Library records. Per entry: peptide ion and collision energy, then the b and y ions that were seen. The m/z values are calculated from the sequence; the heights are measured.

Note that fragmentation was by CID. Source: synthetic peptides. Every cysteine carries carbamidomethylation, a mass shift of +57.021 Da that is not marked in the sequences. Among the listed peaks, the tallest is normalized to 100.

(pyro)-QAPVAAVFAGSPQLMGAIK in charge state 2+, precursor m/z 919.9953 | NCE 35
260.20 2 y2
280.13 2 b3
331.23 4 y3
379.20 12 b4
388.26 21 y4
450.23 31 b5
472.77 2 y9^2
501.28 5 y10^2
519.30 10 y5
521.27 54 b6
536.79 5 y11^2
610.33 10 y12^2
620.34 65 b7
632.38 11 y6
659.86 5 y13^2
695.38 8 y14^2
730.90 11 y15^2
760.44 4 y7
767.41 62 b8
780.43 8 y16^2
828.96 25 y17^2
838.45 72 b9
857.49 71 y8
864.48 26 y18^2
895.47 40 b10
944.52 53 y9
982.50 38 b11
1001.54 100 y10
1072.58 39 y11
1079.55 6 b12
1207.61 6 b13
1219.65 58 y12
1318.72 17 y13
1320.69 10 b14
1389.76 6 y14
1451.74 15 b15
1460.79 1 y15
1508.76 3 b16
1579.79 7 b17
1692.88 16 b18

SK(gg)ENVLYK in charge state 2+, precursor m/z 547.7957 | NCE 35
310.18 32 y2
330.18 19 b2
423.26 28 y3
459.22 11 b3
504.28 16 y7^2
522.33 8 y4
573.26 2 b4
636.37 24 y5
672.33 15 b5
765.41 100 y6
785.42 24 b6
948.48 21 b7

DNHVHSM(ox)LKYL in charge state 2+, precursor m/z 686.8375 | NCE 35
295.17 12 y2
342.19 5 y5^2
345.65 2 b6^2
367.14 12 b3
419.17 3 b7^2
423.26 14 y3
454.24 3 y7^2
466.20 14 b4
475.71 9 b8^2
503.77 7 y8^2
536.34 3 y4
539.76 40 b9^2
572.30 91 y9^2
603.26 22 b5
621.29 100 b10^2
629.32 47 y10^2
770.41 10 y6
837.33 7 b7
907.47 21 y7
950.41 28 b8
1006.54 5 y8
1078.51 16 b9

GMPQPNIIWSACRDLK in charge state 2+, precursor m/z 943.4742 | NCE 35
691.36 2 y5
736.89 29 y12^2
738.36 5 b7
762.39 3 y6
800.92 2 y13^2
849.42 100 y7
851.44 3 b8
870.42 2 b15^2
914.96 3 y15^2
1035.50 10 y8
1037.52 2 b9
1148.59 7 y9
1472.77 15 y12
1626.75 8 b14
1739.84 1 b15

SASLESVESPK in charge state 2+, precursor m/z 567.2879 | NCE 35
244.17 12 y2
246.11 11 b3
323.67 4 y6^2
331.20 68 y3
359.19 9 b4
444.74 5 y8^2
460.24 30 y4
488.24 61 b5
523.77 9 y10^2
559.31 100 y5
575.27 2 b6
646.34 51 y6
674.34 11 b7
775.38 75 y7
803.38 32 b8
888.47 23 y8
890.41 14 b9
975.50 56 y9
987.46 11 b10

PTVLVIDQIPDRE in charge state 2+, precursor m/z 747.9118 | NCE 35
298.18 4 b3
304.16 5 y2
411.26 11 b4
419.19 2 y3
493.25 3 y8^2
510.33 17 b5
516.24 100 y4
599.33 2 y10^2
623.41 14 b6
629.33 16 y5
648.86 4 y11^2
674.39 21 b12^2
699.39 2 y12^2
738.44 14 b7
757.38 12 y6
866.50 11 b8
872.41 22 y7
979.58 59 b9
985.49 35 y8
1076.64 1 b10
1084.56 16 y9
1191.66 2 b11
1197.65 8 y10
1296.72 2 y11

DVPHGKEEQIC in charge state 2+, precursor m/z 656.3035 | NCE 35
292.13 4 y2
446.71 1 b8^2
449.21 2 b4
500.73 8 y8^2
506.24 20 b5
510.74 3 b9^2
549.23 100 y4
567.28 15 b10^2
598.79 13 y10^2
634.33 1 b6
763.37 1 b7
806.37 2 y6
863.39 10 y7
892.42 2 b8
1000.45 3 y8
1020.47 6 b9
1097.50 4 y9
1133.56 8 b10

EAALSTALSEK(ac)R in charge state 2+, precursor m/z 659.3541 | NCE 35
201.09 2 b2
272.12 14 b3
345.22 15 y2
373.21 1 y6^2
385.21 12 b4
423.74 2 y7^2
467.25 6 y8^2
472.24 11 b5
474.27 20 y3
523.80 32 y9^2
559.31 31 y10^2
561.30 85 y4
572.30 3 b11^2
573.29 15 b6
594.83 5 y11^2
644.33 20 b7
674.38 65 y5
745.42 100 y6
757.41 21 b8
844.44 6 b9
846.47 82 y7
933.50 90 y8
973.48 5 b10
1046.58 18 y9
1117.62 5 y10
1143.59 7 b11

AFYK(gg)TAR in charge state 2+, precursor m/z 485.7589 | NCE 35
175.12 6 y1
219.11 13 b2
246.16 9 y2
312.66 2 b4^2
347.20 24 y3
376.71 100 y5^2
382.18 6 b3
398.70 4 b6^2
450.24 17 y6^2
589.34 31 y4
624.31 12 b4
725.36 5 b5
752.40 57 y5
796.40 7 b6

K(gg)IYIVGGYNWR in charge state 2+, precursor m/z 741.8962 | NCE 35
356.23 21 b2
361.20 4 y2
475.24 9 y3
519.29 32 b3
632.38 41 b4
638.30 5 y4
695.33 15 y5
731.45 50 b5
752.35 100 y6
788.47 8 b6
845.49 3 b7
851.42 71 y7
964.50 48 y8
1008.55 6 b8
1122.59 3 b9
1127.56 97 y9
1240.65 2 y10
1308.67 2 b10

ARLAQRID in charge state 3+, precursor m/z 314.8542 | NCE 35
134.04 17 y1
206.64 26 b4^2
228.15 6 b2
247.13 17 y2
266.15 21 y4^2
270.67 42 b5^2
301.67 4 y5^2
341.23 24 b3
348.72 61 b6^2
358.21 10 y6^2
403.23 40 y3
405.26 100 b7^2
412.27 18 b4
436.26 6 y7^2
531.29 58 y4

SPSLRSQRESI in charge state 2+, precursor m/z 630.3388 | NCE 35
185.09 5 b2
219.13 5 y2
272.12 7 b3
385.21 7 b4
438.24 7 y7^2
456.75 48 b8^2
494.78 17 y8^2
504.28 21 y4
521.28 100 b9^2
538.30 38 y9^2
541.31 36 b5
564.79 60 b10^2
586.82 12 y10^2
719.37 67 y6
756.40 14 b7
1041.54 5 b9

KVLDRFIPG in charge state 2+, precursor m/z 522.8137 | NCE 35
173.09 44 y2
228.17 2 b2
286.18 2 y3
436.77 39 b7^2
456.28 5 b4
485.30 15 b8^2
589.35 8 y5
612.38 3 b5
704.37 5 y6
759.45 3 b6
817.46 25 y7
872.54 100 b7
916.53 18 y8